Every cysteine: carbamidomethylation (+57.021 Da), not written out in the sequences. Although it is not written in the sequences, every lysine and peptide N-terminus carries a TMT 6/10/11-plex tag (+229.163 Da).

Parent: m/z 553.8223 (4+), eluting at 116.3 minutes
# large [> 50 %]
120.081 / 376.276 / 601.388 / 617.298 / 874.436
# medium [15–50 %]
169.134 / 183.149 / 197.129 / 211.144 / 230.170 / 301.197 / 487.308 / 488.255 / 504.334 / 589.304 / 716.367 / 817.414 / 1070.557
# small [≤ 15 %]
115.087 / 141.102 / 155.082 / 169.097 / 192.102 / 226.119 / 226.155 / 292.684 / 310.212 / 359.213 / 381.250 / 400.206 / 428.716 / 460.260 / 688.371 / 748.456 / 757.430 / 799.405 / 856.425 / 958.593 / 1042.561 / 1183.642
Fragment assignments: 376.276 = y(1) +K, 504.334 = y(2) +Q, 601.388 = y(3) +P, 301.197 = y(3)^2, 748.456 = y(4) +F, 958.593 = y(6) +PL, 359.213 = b(1) +E, 488.255 = b(2) +E, 617.298 = b(3) +E, 716.367 = b(4) +V, 817.414 = b(5) +T, 874.436 = b(6) +G, 1070.557 = b(8) +PV, 1183.642 = b(9) +I, 487.308 = y(2)-NH3, 292.684 = y(3)-NH3^2, 799.405 = b(5)-H2O, 856.425 = b(6)-H2O, 460.260 = a(2), 589.304 = a(3), 688.371 = a(4), 1042.561 = a(8), 141.102 = internal-AP-CO, 155.082 = internal-GP, 169.097 = internal-AP, 169.134 = internal-PV-CO, 183.149 = internal-PL-CO, 197.129 = internal-PV, 211.144 = internal-PL, 226.119 = internal-PQ, 310.212 = internal-PVI, 381.250 = internal-PVIA, 120.081 = imm F, 230.170 = cleaved tag
Peptide call: EEEVTGPVIAPLFPQK
Assignment confidence: high
Mods: only the fixed ones | Molecular formula: C97[13C]8H168N20[15N]2O29 | Calculated mass: 2211.2557 Da | Explained intensity: 95% | Cleavages seen: 13 of 15 | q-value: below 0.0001 | Source protein: U5 small nuclear ribonucleoprotein 200 kDa helicase (SNRNP200, O75643) | Organism: Homo sapiens | Measured neutral mass: 2211.260 Da | Order taken from the database: P7-V8, P11-L12

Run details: Origin (species): Homo sapiens. Recorded for this sample: run type: fraction series; material: cells; fraction: 4. Digestion enzyme: trypsin. Acquisition details: instrument Q Exactive HF, fragmentation HCD.